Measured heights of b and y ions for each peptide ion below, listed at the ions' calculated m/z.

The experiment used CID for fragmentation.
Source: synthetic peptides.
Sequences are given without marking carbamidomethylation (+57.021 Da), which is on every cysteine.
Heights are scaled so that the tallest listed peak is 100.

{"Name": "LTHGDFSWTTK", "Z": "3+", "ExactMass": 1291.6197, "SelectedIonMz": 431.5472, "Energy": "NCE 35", "ions": [[1045.474, 1, "b9"], [944.426, 1, "b8"], [941.436, 1, "y8"], [884.415, 1, "y7"], [769.388, 7, "y6"], [758.347, 18, "b7"], [671.315, 18, "b6"], [622.320, 31, "y5"], [590.275, 41, "y10^2+"], [573.764, 17, "b10^2+"], [539.751, 10, "y9^2+"], [535.287, 100, "y4"], [524.246, 18, "b5"], [523.241, 3, "b9^2+"], [472.717, 27, "b8^2+"], [471.222, 2, "y8^2+"], [442.711, 3, "y7^2+"], [409.219, 8, "b4"], [385.198, 9, "y6^2+"], [379.677, 25, "b7^2+"], [352.198, 4, "b3"], [349.208, 74, "y3"], [336.161, 8, "b6^2+"], [311.663, 23, "y5^2+"], [268.147, 22, "y4^2+"], [262.627, 12, "b5^2+"], [248.160, 7, "y2"], [215.139, 3, "b2"], [205.113, 1, "b4^2+"], [176.603, 1, "b3^2+"], [175.108, 3, "y3^2+"], [147.113, 5, "y1"]]}

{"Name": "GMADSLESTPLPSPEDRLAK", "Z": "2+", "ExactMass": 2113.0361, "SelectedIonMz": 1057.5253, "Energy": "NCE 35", "ions": [[1967.938, 2, "b19"], [1925.981, 1, "y18"], [1854.944, 1, "y17"], [1783.817, 3, "b17"], [1739.917, 1, "y16"], [1652.885, 2, "y15"], [1627.716, 9, "b16"], [1539.801, 10, "y14"], [1512.689, 3, "b15"], [1410.759, 32, "y13"], [1323.727, 19, "y12"], [1286.593, 3, "b13"], [1222.679, 100, "y11"], [1199.561, 1, "b12"], [1125.626, 5, "y10"], [1102.509, 4, "b11"], [1029.015, 4, "y19^2+"], [1012.542, 78, "y9"], [989.424, 1, "b10"], [984.473, 12, "b19^2+"], [963.494, 12, "y18^2+"], [948.954, 3, "b18^2+"], [927.976, 7, "y17^2+"], [915.489, 8, "y8"], [892.412, 22, "b17^2+"], [892.372, 22, "b9"], [870.462, 70, "y16^2+"], [828.457, 24, "y7"], [826.946, 4, "y15^2+"], [791.324, 4, "b8"], [770.404, 4, "y14^2+"], [731.405, 1, "y6"], [705.883, 3, "y13^2+"], [704.292, 6, "b7"], [662.367, 1, "y12^2+"], [602.362, 8, "y5"], [575.249, 4, "b6"], [563.317, 4, "y10^2+"], [487.335, 14, "y4"], [462.165, 2, "b5"], [375.133, 1, "b4"], [331.234, 1, "y3"]]}

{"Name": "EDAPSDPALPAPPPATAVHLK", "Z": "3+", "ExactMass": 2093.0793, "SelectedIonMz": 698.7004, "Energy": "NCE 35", "ions": [[1198.694, 5, "y12"], [1161.542, 1, "b12"], [1101.641, 2, "y11"], [1064.490, 19, "b11"], [1030.604, 20, "y10"], [974.494, 1, "b20^2+"], [933.552, 8, "y9"], [925.512, 9, "y19^2+"], [917.952, 1, "b19^2+"], [896.400, 26, "b9"], [889.994, 41, "y18^2+"], [841.467, 8, "y17^2+"], [836.499, 4, "y8"], [797.951, 12, "y16^2+"], [783.316, 5, "b8"], [740.438, 93, "y15^2+"], [739.446, 1, "y7"], [712.278, 1, "b7"], [691.911, 1, "y14^2+"], [668.409, 1, "y6"], [656.393, 11, "y13^2+"], [615.226, 7, "b6"], [599.851, 100, "y12^2+"], [567.361, 2, "y5"], [551.324, 2, "y11^2+"], [515.806, 84, "y10^2+"], [500.199, 1, "b5"], [496.324, 1, "y4"], [467.279, 5, "y9^2+"], [418.753, 2, "y8^2+"], [413.167, 1, "b4"], [397.256, 1, "y3"], [316.114, 3, "b3"], [284.184, 1, "y5^2+"], [260.197, 1, "y2"], [245.077, 1, "b2"]]}

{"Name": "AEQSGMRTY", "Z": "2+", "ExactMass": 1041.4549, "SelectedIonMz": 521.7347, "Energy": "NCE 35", "ions": [[971.425, 1, "y8"], [861.388, 16, "b8"], [842.383, 28, "y7"], [760.341, 27, "b7"], [714.324, 54, "y6"], [627.292, 37, "y5"], [604.240, 12, "b6"], [570.270, 16, "y4"], [486.216, 5, "y8^2+"], [473.199, 6, "b5"], [431.198, 58, "b8^2+"], [421.695, 100, "y7^2+"], [416.178, 14, "b4"], [357.666, 1, "y6^2+"], [329.146, 13, "b3"], [314.150, 1, "y5^2+"], [283.129, 21, "y2"], [201.087, 15, "b2"], [182.081, 19, "y1"]]}